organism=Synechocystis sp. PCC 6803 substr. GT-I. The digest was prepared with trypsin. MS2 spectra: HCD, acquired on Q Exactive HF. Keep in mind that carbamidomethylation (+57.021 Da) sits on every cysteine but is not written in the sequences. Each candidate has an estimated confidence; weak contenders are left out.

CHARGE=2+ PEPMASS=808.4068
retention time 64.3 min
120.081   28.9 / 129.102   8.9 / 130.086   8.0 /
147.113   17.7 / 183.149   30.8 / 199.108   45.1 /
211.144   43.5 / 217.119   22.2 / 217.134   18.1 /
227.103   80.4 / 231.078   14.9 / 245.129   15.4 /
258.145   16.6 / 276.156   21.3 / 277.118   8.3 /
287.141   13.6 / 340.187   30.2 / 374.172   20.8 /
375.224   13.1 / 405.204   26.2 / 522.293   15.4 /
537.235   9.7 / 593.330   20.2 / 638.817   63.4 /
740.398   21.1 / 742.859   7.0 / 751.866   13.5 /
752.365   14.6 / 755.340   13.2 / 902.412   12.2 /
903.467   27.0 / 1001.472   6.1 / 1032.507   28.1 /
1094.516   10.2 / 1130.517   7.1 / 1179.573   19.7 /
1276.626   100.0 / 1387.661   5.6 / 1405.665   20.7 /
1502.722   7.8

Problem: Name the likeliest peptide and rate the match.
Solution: IPEPFEYFAFVEK
Estimated probability: 0.99

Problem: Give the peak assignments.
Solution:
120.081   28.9 immonium F / 129.102   8.9 y1-H2O / 130.086   8.0 y1-NH3 /
147.113   17.7 y1 / 183.149   30.8 a2 / 199.108   45.1 int. PE-CO /
211.144   43.5 b2 / 217.119   22.2 ? / 217.134   18.1 int. PF-CO /
227.103   80.4 int. PE / 231.078   14.9 ? / 245.129   15.4 int. PF /
258.145   16.6 y2-H2O / 276.156   21.3 y2 / 277.118   8.3 int. FE /
287.141   13.6 ? / 340.187   30.2 b3 / 374.172   20.8 int. EPF /
375.224   13.1 y3 / 405.204   26.2 ? / 522.293   15.4 y4 /
537.235   9.7 int. PFEY / 593.330   20.2 y5 / 638.817   63.4 y10^2 /
740.398   21.1 y6 / 742.859   7.0 y12-H2O^2 / 751.866   13.5 y12^2 /
752.365   14.6 y12^2 iso1 / 755.340   13.2 int. PFEYFA / 902.412   12.2 ? /
903.467   27.0 y7 / 1001.472   6.1 ? / 1032.507   28.1 y8 /
1094.516   10.2 b9 / 1130.517   7.1 ? / 1179.573   19.7 y9 /
1276.626   100.0 y10 / 1387.661   5.6 y11-H2O / 1405.665   20.7 y11 /
1502.722   7.8 y12

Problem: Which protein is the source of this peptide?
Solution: CheY subfamily (slr2024, P73243), residues 94 to 106.

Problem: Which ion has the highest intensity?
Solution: What appears at m/z 1276.626 is y10, namely the last 10 residues (PFEYFAFVEK), charge 1+.

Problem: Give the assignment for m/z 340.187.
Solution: The peak at m/z 340.187 comes from b3, that is, the first 3 residues (IPE), charge 1+.

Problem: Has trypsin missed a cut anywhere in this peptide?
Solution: Missed cleavages: none.